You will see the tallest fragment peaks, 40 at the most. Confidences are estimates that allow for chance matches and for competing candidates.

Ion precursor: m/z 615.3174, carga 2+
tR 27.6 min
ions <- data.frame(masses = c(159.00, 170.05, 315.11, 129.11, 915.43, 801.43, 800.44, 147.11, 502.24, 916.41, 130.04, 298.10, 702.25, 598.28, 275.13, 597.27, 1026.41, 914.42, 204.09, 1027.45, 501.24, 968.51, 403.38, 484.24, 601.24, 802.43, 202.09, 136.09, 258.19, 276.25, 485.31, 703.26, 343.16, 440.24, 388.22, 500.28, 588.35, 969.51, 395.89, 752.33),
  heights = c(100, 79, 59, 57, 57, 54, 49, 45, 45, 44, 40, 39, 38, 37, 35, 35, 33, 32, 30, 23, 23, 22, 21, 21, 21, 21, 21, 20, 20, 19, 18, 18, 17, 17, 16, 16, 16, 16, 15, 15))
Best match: WQDAQVNLQK
Chance of being right: 99%
Mods: none; Formula: C54H84N16O17; Calculated mass: 1228.6200 Da; Precursor mass error: +0.2 ppm; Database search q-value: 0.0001; Residues the ladder does not order: W1-Q2
Explained peaks:
- y1-H2O, 129.11
- y1, 147.11
- y2-NH3, 258.19
- y2, 275.13
- b2-NH3, 298.10
- b2, 315.11
- y3, 388.22
- y4-H2O or b4-NH3, 484.24
- b4, 501.24
- y4, 502.24
- y5, 601.24
- y7, 800.44
- y8, 915.43

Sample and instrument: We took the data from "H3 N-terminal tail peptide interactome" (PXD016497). The sample was taken from Xenopus laevis. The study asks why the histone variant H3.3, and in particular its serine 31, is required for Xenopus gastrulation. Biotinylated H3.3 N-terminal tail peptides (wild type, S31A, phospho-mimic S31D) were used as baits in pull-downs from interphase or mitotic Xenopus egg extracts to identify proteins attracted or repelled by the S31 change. Recorded for this sample: material: egg extract; extract: biotinylated H3.3 N-terminal tail peptide pull-down, streptavidin beads. Protease: trypsin. The instrument in this experiment was Orbitrap Fusion; ions were fragmented by HCD. Fragment tolerance: 0.5 m/z.